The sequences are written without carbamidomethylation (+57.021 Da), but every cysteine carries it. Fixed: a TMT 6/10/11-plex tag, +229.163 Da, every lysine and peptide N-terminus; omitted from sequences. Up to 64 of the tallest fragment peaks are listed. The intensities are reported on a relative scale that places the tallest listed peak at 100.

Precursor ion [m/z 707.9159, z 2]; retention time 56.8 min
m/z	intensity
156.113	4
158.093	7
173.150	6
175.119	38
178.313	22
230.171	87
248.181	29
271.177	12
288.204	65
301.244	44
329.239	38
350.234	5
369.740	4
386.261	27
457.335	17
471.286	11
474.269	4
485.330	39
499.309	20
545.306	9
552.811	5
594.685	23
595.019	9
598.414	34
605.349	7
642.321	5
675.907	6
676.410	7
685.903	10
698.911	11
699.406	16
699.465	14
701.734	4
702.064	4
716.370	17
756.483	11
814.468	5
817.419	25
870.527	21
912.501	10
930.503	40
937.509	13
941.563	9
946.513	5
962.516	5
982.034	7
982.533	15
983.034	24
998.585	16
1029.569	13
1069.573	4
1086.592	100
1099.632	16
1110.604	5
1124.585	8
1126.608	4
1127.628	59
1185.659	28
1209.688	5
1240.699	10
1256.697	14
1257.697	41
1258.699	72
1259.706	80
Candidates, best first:
#1 VGVLTGNAGEIR: very high
Elemental formula: C58[13C]4H108N17[15N]O19; Error: +2.1 ppm; Intensity explained: 60%; Bond coverage: 11 of 11; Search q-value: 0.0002; Precursor neutral mass: 1413.817 Da
Marked peaks:
156.113	4	?
158.093	7	y1-NH3
173.150	6	?
175.119	38	y1
178.313	22	?
230.171	87	tag ion
248.181	29	?
271.177	12	y2-NH3
288.204	65	y2
301.244	44	a1
329.239	38	b1
350.234	5	?
369.740	4	?
386.261	27	b2
457.335	17	a3
471.286	11	?
474.269	4	y4
485.330	39	b3
499.309	20	?
545.306	9	y5
552.811	5	?
594.685	23	?
595.019	9	?
598.414	34	b4
605.349	7	?
642.321	5	y6-NH3
675.907	6	?
676.410	7	?
685.903	10	?
698.911	11	p-H2O^2
699.406	16	p-NH3^2
699.465	14	b5
701.734	4	?
702.064	4	?
716.370	17	y7
756.483	11	b6
814.468	5	?
817.419	25	y8
870.527	21	b7
912.501	10	?
930.503	40	y9
937.509	13	?
941.563	9	b8
946.513	5	?
962.516	5	?
982.034	7	?
982.533	15	?
983.034	24	?
998.585	16	b9
1029.569	13	y10
1069.573	4	y11-NH3
1086.592	100	y11
1099.632	16	a10
1110.604	5	b10-NH3
1124.585	8	?
1126.608	4	?
1127.628	59	b10
1185.659	28	?
1209.688	5	?
1240.699	10	?
1256.697	14	?
1257.697	41	?
1258.699	72	?
1259.706	80	?

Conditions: The biological source of the sample is Arabidopsis thaliana. Protease: trypsin. MS/MS on Orbitrap Fusion Lumos, fragmentation by HCD.